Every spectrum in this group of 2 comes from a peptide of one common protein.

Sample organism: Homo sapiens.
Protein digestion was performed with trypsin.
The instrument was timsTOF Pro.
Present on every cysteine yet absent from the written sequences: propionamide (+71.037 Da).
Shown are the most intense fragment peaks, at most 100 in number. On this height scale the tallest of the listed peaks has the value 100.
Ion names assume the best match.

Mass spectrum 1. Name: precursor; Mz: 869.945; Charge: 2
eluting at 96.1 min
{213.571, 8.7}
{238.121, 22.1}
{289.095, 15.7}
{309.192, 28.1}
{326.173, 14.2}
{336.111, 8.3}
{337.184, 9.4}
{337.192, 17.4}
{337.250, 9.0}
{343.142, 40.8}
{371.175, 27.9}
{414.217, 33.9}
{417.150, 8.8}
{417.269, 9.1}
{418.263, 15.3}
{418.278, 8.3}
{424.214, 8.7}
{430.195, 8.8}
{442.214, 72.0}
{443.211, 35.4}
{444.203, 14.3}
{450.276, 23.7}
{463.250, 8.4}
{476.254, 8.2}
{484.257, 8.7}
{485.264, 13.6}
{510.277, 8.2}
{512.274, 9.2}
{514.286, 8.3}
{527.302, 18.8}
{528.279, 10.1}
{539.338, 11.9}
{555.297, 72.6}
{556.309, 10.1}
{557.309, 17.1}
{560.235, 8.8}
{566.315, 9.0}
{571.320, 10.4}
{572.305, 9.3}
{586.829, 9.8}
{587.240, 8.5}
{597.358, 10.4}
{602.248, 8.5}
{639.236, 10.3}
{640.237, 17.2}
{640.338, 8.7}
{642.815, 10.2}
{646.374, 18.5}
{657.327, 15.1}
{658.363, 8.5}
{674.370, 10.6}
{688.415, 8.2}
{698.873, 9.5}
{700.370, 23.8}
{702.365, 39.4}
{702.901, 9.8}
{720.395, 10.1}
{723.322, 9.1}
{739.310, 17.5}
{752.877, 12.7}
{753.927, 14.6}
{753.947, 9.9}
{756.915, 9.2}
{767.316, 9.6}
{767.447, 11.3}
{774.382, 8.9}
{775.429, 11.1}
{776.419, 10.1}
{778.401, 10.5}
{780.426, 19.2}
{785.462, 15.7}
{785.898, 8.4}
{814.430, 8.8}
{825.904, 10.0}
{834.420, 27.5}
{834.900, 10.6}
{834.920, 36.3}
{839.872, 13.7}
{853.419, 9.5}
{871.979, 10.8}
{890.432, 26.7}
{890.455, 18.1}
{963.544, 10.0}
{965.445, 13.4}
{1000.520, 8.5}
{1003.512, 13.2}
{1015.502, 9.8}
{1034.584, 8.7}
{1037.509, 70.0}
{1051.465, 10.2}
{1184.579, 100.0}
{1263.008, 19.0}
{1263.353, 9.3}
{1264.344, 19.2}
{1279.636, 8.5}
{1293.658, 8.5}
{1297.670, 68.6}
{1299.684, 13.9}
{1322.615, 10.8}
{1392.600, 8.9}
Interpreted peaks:
418.263 → y(4)
646.374 → y(6) +LD
775.429 → y(7) +E
890.455 → y(8) +D
1037.509 → y(9) +F
1184.579 → y(10) +F
1297.670 → y(11) +L
698.873 → y(12)++ +V
785.898 → y(13)++ +C
834.420 → y(14)++ +P
343.142 → b(3) +APC
442.214 → b(4) +V
555.297 → b(5) +L
702.365 → b(6) +F
1279.636 → y(11)-H2O
640.338 → y(11)-H2O++
825.904 → y(14)-NH3++
414.217 → a(4)
527.302 → a(5)
674.370 → a(6)
371.175 → int. PCV
484.257 → int. PCVL
778.401 → int. PCVLFF
834.920 → y(14)++ M+1
Match: APCVLFFDELDSIAK - high

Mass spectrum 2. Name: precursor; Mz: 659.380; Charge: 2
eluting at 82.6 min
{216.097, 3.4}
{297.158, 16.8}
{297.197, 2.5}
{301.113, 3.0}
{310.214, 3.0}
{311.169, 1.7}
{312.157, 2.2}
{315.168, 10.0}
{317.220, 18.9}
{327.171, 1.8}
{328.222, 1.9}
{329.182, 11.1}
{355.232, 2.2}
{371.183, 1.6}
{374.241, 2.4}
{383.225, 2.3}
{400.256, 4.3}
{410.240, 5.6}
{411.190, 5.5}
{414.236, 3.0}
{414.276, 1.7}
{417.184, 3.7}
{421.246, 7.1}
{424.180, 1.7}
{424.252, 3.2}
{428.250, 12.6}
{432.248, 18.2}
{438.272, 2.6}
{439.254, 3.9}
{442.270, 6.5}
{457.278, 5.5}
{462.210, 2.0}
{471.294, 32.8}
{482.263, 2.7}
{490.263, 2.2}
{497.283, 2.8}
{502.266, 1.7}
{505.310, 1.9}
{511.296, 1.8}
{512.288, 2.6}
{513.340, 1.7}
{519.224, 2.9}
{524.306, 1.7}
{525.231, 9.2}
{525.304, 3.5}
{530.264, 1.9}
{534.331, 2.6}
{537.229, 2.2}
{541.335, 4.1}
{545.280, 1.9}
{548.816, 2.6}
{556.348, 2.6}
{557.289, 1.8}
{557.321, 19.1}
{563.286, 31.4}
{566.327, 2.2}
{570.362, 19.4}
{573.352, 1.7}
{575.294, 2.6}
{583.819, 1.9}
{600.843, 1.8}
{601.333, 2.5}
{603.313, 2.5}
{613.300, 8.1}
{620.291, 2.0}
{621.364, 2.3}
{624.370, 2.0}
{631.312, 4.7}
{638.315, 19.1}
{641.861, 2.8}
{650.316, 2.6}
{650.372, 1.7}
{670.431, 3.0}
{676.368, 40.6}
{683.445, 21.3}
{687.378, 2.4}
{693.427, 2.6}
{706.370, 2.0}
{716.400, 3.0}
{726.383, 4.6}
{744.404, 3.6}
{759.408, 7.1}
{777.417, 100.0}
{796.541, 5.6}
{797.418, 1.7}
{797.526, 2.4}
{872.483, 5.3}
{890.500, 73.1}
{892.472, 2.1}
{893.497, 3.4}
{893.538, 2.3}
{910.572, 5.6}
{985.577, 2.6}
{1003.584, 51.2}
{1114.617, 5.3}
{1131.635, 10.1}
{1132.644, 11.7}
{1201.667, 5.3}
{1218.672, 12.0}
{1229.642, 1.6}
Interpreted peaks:
317.220 → y(3) +GLK
432.248 → y(4) +D
563.286 → y(5) +M
676.368 → y(6) +L
777.417 → y(7) +T
890.500 → y(8) +L
1003.584 → y(9) +L
1131.635 → y(10) +Q
566.327 → y(10)++
1218.672 → y(11) +S
315.168 → b(3) +VSQ
428.250 → b(4) +L
541.335 → b(5) +L
414.236 → y(4)-H2O
545.280 → y(5)-H2O
759.408 → y(7)-H2O
872.483 → y(8)-H2O
985.577 → y(9)-H2O
1114.617 → y(10)-NH3
557.321 → y(10)-H2O++
600.843 → y(11)-H2O++
601.333 → y(11)-NH3++
297.158 → b(3)-H2O
410.240 → b(4)-H2O
524.306 → b(5)-NH3
624.370 → b(6)-H2O
400.256 → a(4)
513.340 → a(5)
650.372 → prec-H2O++
216.097 → int. SQ
310.214 → int. LLT-H2O
311.169 → int. SQL-H2O
328.222 → int. LLT
329.182 → int. SQL
355.232 → int. QLL
1132.644 → y(10) M+1
Match: VSQLLTLMDGLK - high

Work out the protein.
Transitional endoplasmic reticulum ATPase (VCP, P55072).

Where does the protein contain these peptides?
VSQLLTLMDGLK (325-336), APCVLFFDELDSIAK (570-584).

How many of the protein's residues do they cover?
Coverage 3% (27/806 residues).